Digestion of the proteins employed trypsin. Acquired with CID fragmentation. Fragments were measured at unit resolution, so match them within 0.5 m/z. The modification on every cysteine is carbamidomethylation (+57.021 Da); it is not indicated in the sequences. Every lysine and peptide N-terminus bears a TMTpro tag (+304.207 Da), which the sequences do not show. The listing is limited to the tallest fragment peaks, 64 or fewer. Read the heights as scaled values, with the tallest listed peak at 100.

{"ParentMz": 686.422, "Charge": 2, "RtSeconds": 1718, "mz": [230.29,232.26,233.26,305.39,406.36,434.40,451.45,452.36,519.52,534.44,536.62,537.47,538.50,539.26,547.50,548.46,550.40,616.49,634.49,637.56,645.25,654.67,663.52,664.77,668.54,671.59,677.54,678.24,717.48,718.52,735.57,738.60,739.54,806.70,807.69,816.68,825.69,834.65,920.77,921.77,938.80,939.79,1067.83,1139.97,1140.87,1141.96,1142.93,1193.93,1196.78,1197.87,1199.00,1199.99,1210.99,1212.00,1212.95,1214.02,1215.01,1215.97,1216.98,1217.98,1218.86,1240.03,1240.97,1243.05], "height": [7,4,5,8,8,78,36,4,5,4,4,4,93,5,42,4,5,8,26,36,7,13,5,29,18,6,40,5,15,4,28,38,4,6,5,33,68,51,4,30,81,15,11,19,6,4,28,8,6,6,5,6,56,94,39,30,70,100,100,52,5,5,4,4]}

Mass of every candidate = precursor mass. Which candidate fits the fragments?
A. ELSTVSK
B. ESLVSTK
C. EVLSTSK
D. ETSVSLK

Candidate A: ELSTVSK. Matched b and y fragment ions: 12 for A, 6 for B, 6 for C and 4 for D.

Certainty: firm
Fragment ions: [(406.36, "a1"), (434.40, "b1"), (451.45, "y1"), (452.36, "y1 iso1"), (519.52, "a2"), (538.50, "y2"), (547.50, "b2"), (548.46, "b2 iso1"), (616.49, "b3-H2O"), (634.49, "b3"), (637.56, "y3"), (677.54, "p-H2O(2+)"), (717.48, "b4-H2O"), (718.52, "b4-H2O iso1"), (735.57, "b4"), (738.60, "y4"), (739.54, "y4 iso1"), (806.70, "a5"), (825.69, "y5"), (834.65, "b5"), (920.77, "y6-H2O"), (921.77, "b6"), (938.80, "y6"), (939.79, "y6 iso1")]